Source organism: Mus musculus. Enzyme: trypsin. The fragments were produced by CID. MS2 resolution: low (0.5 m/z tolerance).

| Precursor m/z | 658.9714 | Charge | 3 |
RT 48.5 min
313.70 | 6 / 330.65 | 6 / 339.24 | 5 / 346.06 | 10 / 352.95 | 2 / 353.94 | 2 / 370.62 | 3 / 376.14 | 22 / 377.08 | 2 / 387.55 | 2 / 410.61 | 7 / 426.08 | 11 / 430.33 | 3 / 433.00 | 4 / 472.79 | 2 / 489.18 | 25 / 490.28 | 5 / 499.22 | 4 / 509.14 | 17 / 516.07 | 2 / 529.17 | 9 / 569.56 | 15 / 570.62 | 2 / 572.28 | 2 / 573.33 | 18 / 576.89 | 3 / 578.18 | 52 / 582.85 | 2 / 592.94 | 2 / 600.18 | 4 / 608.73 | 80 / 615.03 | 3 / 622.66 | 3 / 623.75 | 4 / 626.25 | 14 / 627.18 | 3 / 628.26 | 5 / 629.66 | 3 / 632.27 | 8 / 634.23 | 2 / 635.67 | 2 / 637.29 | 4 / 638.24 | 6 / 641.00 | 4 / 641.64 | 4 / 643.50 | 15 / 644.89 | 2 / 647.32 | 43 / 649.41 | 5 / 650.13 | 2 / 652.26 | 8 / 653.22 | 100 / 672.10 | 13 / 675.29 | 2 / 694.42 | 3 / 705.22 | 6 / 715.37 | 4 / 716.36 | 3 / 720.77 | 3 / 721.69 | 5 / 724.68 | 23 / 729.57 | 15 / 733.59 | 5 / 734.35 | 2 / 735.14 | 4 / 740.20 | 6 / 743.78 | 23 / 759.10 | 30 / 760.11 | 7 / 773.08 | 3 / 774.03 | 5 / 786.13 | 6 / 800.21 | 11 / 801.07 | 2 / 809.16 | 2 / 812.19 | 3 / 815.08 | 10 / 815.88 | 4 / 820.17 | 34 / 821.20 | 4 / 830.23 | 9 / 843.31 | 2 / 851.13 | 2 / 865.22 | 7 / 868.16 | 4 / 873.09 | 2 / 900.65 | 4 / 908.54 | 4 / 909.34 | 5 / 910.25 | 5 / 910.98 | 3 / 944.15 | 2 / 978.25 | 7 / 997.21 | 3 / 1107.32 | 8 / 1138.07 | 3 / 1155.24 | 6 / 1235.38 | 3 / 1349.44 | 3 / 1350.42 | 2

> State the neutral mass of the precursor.
The expression (m/z − 1.00728) × 3 evaluates to 1973.892 Da.

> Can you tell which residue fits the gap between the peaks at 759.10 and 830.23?
The observed gap, 71.13, agrees with the residue mass of alanine (A), 71.04.

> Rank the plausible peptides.
[+229.1629]-AIDMC[+57.0215]PNNASYYGNR
Assignment confidence: 0.99

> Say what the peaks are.
346.06	y3
509.14	y4
516.07	b7++
529.17	b3
573.33	b8++
578.18	y10++
608.73	b9++
632.27	a4
652.26	b10++
653.22	prec-H2O+++
672.10	y5
724.68	b11-H2O++
759.10	y6
760.11	y6 iso1
815.08	b12++
820.17	b5
821.20	b5 iso1
830.23	y7

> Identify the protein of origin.
DnaJ homolog subfamily C member 7 (Dnajc7, Q9QYI3), residues 54 to 68.